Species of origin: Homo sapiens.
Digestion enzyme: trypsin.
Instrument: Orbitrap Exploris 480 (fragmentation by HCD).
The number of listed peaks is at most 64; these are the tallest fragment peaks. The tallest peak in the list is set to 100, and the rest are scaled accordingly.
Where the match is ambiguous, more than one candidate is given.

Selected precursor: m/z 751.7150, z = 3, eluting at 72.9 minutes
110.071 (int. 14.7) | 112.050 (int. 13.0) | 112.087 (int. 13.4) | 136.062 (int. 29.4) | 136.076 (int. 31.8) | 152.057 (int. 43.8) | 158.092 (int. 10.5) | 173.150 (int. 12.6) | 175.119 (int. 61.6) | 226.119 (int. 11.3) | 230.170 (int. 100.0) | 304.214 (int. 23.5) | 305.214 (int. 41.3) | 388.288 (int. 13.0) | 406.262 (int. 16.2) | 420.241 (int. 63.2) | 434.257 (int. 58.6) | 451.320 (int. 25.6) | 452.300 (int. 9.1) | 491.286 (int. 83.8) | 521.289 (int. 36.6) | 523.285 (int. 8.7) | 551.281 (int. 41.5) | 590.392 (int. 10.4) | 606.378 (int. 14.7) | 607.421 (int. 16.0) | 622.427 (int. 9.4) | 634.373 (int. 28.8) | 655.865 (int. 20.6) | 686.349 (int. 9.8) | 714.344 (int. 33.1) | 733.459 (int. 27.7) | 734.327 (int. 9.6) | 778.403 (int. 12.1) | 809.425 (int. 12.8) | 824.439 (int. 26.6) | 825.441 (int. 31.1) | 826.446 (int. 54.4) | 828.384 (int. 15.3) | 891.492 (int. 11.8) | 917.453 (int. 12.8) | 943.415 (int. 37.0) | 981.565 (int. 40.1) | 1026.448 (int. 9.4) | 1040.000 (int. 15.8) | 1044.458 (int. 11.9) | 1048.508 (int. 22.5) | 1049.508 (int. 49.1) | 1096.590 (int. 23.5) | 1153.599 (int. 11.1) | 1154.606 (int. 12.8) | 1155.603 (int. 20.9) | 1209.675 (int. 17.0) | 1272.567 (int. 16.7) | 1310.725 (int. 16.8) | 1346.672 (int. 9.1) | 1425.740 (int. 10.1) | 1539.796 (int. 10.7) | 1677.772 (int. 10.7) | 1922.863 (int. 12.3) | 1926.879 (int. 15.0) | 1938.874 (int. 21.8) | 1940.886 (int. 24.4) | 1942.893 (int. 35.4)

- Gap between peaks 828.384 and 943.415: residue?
  The spacing of 115.031 matches aspartate (D), whose residue mass is 115.027.

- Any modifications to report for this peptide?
  Yes, it has a TMTpro tag on the N-terminus, deamidation on N8 and a TMTpro tag on K13.

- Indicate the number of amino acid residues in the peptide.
  The peptide is 14 residues long.

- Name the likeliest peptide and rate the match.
  (tmtpro)-DMYNDTLN(deam)GSTEK(tmtpro)R
Posterior probability: 0.99

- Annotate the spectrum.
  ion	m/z
imm(R-NH3)	112.09
imm(Y)	136.08
y1-NH3	158.09
y1	175.12
y2²⁺	304.21
tag ion	305.21
b1	420.24
y6²⁺	491.29
a2	523.29
b2	551.28
y2-NH3	590.39
y2	607.42
y9²⁺	655.87
a3	686.35
b3	714.34
b4	828.38
y13²⁺	917.45
b5	943.42
y6	981.57
b6-H2O	1026.45
b6	1044.46
y7	1096.59
y8	1209.68
b8	1272.57
y9	1310.73
y10	1425.74
y11	1539.80